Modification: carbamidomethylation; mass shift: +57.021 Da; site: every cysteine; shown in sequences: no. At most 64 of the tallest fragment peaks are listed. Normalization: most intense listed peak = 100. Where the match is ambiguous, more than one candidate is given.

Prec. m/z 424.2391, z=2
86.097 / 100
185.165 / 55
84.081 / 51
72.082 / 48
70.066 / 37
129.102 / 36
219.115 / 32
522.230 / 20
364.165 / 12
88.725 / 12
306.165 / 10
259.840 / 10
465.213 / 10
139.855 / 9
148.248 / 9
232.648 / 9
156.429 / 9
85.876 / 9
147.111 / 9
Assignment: VIIGTCGK [99%]
Matched intensity: 70%
Stretches of unproven order: V1-I3, C6-G7
What each peak is:
immonium V: 72.082
immonium K-NH3: 84.081
immonium L/I: 86.097
y1-H2O: 129.102
y1: 147.111
a2: 185.165
y3: 364.165
y4: 465.213
y5: 522.230

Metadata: In terms of species, the sample is from Borreliella burgdorferi. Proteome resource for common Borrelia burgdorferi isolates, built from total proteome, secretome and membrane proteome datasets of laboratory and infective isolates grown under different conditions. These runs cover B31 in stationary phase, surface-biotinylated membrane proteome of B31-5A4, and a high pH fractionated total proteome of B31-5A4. Sample details: strain: B31-5A4; method: Q Exactive.